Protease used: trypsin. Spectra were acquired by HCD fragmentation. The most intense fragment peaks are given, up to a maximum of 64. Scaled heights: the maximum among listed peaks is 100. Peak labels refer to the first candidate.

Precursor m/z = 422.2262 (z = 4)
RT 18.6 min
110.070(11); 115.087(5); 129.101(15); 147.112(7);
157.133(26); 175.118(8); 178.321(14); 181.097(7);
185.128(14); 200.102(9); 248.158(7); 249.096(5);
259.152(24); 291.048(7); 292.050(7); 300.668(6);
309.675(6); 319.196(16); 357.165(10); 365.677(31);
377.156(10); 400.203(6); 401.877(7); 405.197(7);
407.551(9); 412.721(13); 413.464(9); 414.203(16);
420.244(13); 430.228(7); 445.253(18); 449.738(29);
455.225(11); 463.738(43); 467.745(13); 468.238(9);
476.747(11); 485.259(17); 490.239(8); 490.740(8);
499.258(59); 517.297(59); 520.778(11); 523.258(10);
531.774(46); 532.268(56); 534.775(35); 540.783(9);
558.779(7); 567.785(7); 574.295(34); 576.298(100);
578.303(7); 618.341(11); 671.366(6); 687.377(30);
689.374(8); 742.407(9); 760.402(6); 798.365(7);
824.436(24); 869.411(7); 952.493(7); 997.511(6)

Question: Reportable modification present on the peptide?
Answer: No, there is none to report.

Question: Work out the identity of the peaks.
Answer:
147.112 y1
248.158 y2
319.196 y3
420.244 y4
517.297 y5
259.152 y5^2+
618.341 y6
309.675 y6^2+
689.374 y7
365.677 b7^2+
414.203 b8^2+
463.738 b9^2+
997.511 b10
499.258 b10^2+
534.775 b11^2+
129.101 y1-18
300.668 y6-18^2+
671.366 y7-18
742.407 y8-18
357.165 b7-17^2+
405.197 b8-18^2+
455.225 b9-17^2+
490.740 b10-17^2+
576.298 b12-18^2+

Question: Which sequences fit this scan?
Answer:
1) KEDGRGSPVAATPTATK: firm

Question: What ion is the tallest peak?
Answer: Ion: b12-18^2+. m/z: 576.298. Corresponds to the first 12 residues (KEDGRGSPVAAT), charge 2+ after loss of water.

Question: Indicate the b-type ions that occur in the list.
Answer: b7, b8, b9, b10 and b11.

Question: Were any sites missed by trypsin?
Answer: 2 altogether: after K1 and R5.